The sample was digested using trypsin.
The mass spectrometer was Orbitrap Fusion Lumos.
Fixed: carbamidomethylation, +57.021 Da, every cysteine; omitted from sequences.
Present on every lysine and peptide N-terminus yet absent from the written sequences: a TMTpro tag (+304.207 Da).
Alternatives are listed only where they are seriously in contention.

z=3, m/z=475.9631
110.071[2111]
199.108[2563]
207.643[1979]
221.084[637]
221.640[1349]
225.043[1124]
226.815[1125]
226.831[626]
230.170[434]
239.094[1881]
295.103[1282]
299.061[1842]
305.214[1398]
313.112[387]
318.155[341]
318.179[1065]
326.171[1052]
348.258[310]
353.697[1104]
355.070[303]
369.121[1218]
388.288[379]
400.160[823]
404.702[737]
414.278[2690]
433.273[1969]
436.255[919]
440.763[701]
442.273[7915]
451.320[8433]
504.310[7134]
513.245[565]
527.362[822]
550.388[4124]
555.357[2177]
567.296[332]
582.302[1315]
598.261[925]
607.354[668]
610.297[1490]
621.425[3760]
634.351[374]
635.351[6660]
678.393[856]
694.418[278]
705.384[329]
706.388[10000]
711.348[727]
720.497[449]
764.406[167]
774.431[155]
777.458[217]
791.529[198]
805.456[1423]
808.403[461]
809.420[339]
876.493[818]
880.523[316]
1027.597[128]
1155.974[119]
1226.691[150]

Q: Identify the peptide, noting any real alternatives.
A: QAMAVAVK - very high

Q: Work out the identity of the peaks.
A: 305.214 intact tag; 433.273 b1; 451.320 y1; 504.310 b2; 550.388 y2; 607.354 a3; 621.425 y3; 635.351 b3; 678.393 a4; 706.388 b4; 720.497 y4; 777.458 a5; 791.529 y5; 805.456 b5; 876.493 b6

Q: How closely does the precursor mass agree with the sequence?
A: Calculated m/z 475.9630 implies an error of +0.3 ppm.

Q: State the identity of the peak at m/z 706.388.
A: The annotation at m/z 706.388 is b4, which stands for the first 4 residues (QAMA), charge 1+.

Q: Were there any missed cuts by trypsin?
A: The peptide contains none.

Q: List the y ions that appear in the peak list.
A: y1, y2, y3, y4 and y5.